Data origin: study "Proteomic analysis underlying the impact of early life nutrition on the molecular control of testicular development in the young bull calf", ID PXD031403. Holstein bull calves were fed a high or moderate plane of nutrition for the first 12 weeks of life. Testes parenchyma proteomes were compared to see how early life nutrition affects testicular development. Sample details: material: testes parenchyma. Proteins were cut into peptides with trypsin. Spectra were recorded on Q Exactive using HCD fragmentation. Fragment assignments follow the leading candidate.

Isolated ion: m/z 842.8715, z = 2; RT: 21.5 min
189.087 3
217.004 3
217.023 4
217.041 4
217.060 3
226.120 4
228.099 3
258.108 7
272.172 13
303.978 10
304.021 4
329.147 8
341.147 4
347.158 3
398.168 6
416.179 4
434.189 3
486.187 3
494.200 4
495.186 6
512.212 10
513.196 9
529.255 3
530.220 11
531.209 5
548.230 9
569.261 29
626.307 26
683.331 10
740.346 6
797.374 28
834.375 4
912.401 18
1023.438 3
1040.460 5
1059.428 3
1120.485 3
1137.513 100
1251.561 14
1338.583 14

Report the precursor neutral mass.
1683.728 Da = 2 × (m/z − 1.00728).

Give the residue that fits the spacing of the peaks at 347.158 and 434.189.
The separation is 87.031, consistent with serine (S) at residue mass 87.032.

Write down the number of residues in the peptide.
Peptide length = 17 residues.

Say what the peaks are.
272.172  y2
529.255  y4
626.307  y5
683.331  y6
740.346  y7
797.374  y8
912.401  y9
1040.460  y10
1137.513  y11
569.261  y11++
1251.561  y12
1338.583  y13
189.087  b2
347.158  b4
434.189  b5
548.230  b6
1059.428  b12
1023.438  y10-NH3
1120.485  y11-NH3
258.108  b3-H2O
329.147  b4-H2O
416.179  b5-H2O
530.220  b6-H2O
531.209  b6-NH3
226.120  internal-PQ
341.147  internal-PQD
398.168  internal-PQDG
512.212  internal-PQDGGG

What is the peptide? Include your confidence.
TSSASNPQDGGGPPC[Carbamidomethyl]PR
Probability: 99%

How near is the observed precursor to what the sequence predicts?
Error in ppm: +0.8 (calculated m/z 842.8708).

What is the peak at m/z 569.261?
m/z 569.261, ion y11++, the last 11 residues (PQDGGGPPCPR), charge 2+.

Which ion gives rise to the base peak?
m/z 1137.513 is assigned as y11, that is, the last 11 residues (PQDGGGPPCPR), charge 1+.